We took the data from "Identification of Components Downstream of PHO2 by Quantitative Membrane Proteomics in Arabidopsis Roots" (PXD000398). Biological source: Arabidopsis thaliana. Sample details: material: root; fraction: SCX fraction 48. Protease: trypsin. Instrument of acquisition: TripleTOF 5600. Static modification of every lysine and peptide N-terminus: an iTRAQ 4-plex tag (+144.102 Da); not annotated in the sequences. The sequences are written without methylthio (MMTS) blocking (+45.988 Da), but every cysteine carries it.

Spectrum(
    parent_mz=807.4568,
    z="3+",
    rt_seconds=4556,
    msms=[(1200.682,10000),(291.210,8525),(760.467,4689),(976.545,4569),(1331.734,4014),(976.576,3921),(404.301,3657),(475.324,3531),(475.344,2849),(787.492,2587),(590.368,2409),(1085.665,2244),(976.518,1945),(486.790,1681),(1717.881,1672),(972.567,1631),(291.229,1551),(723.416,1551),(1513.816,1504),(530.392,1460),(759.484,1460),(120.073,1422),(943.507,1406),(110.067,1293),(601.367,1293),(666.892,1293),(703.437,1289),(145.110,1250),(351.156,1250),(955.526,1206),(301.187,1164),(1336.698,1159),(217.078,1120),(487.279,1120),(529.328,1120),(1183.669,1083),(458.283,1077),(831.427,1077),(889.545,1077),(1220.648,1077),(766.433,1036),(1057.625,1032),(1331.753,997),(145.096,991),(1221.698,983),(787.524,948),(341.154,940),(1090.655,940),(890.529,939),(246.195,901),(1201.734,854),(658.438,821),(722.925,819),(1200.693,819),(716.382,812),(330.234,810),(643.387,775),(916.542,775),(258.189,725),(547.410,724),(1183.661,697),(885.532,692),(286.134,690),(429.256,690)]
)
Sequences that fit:
1. IKQEQGLDMISEGLDALK (confidence 99%)
Modified residues: only the fixed ones
Calculated monoisotopic mass: 2419.3358 Da
Precursor mass error: +5.3 ppm
Matched intensity: 57%
Protein: Syntaxin-71 (SYP71, Q9SF29)
Species: Arabidopsis thaliana
Observed mass: 2419.349 Da
Annotation:
mz,ion
291.21,y1
404.30,y2
475.34,y3
590.37,y4
703.44,y5
760.47,y6
976.55,y8
1220.65,y10
258.19,b1
530.39,b2
658.44,b3
787.49,b4
458.28,b5++
972.57,b6
486.79,b6++
1085.67,b7
1200.68,b8
1331.73,b9
766.43,b11++
1717.88,b13
716.38,y12-NH3++
955.53,b6-NH3
1183.66,b8-NH3
1513.82,b11-H2O
145.11,tag ion